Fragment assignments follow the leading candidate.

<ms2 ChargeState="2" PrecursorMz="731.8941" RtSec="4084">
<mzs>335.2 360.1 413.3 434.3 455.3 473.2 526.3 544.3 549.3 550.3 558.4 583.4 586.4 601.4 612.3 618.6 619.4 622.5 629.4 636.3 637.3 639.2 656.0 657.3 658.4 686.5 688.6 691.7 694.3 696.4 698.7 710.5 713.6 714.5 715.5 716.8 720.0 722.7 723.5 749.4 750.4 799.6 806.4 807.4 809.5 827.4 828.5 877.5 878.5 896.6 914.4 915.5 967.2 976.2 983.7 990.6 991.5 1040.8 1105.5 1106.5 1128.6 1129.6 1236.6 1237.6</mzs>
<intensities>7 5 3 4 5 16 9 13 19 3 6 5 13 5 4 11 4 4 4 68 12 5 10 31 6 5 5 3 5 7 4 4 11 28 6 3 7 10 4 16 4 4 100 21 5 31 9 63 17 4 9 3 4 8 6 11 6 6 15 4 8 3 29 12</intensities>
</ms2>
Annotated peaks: y3 335.2; y4 434.3; y5 549.3; y6 636.3; y7 749.4; y8 806.4; y9 877.5; y10 990.6; y11 1105.5; y12 1236.6; b4 473.2; b5 586.4; b6 657.3; b7 714.5; b8 827.4; b9 914.4; b11 1128.6; y11-H2O^2 544.3; b4-H2O 455.3; b6-H2O 639.2; b7-H2O 696.4; b8-H2O 809.5; b9-H2O 896.6; a5 558.4; a6 629.4; p-H2O^2 722.7; y5 13C 550.3; y6 13C 637.3; b6 13C 658.4; b7 13C 715.5; y7 13C 750.4; y8 13C 807.4; b8 13C 828.5; y9 13C 878.5; b9 13C 915.5; y10 13C 991.5; y11 13C 1106.5; b11 13C 1129.6; y12 13C 1237.6
Suggested sequence: IIMDLAGISDVTSK (secure)
Formula: C63H111N15O22S
Theoretical neutral mass: 1461.7749 Da
Matched intensity: 82%
Bond coverage: 10 of 13
Measured neutral mass: 1461.774 Da

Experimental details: Proteins were proteolysed with trypsin. Instrument and fragmentation method: LTQ Orbitrap Velos, CID. Fragment tolerance: 0.5 m/z.